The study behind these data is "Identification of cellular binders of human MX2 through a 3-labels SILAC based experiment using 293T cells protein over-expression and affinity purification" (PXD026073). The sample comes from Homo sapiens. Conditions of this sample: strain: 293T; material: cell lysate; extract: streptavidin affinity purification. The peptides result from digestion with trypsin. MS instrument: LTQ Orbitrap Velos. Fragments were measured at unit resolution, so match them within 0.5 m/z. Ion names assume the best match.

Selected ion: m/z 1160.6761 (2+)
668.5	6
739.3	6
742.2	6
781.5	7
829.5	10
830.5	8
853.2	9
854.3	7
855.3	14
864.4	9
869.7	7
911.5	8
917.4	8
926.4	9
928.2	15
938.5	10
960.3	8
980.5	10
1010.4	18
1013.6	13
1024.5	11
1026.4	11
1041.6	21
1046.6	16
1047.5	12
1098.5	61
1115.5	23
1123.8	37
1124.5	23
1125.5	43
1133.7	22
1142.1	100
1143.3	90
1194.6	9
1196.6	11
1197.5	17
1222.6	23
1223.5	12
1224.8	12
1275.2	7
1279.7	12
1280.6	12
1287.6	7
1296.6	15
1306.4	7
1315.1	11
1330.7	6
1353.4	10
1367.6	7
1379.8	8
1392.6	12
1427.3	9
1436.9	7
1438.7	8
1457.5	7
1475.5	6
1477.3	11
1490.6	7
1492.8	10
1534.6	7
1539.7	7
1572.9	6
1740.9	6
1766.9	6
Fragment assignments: y6 at 829.5, y8 at 1041.6, y9 at 1098.5, y10 at 1197.5, y11 at 1296.6, y12 at 1367.6, y13 at 1438.7, y14 at 1539.7, b8 at 781.5, b11 at 1024.5, b13 at 1222.6, b14 at 1279.7, b15 at 1392.6, b9-H2O at 864.4, a13 at 1194.6, b13 iso1 at 1223.5, b14 iso1 at 1280.6
Likeliest peptide: IIPAIATTTAAVVGLVC[Carbamidomethyl]LELYK[Label:2H(4)]
How sure: 0.90
Chemical formula: C107H178[2H]4N24O30S; Share of listed intensity explained: 27%; Backbone bonds with an ion: 9 of 21; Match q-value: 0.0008; Source protein: Ubiquitin-like modifier-activating enzyme 1 (UBA1, P22314); Protein positions: 890-911; Measured neutral mass: 2319.338 Da; Stretches of unproven order: I1-T8, C17-K22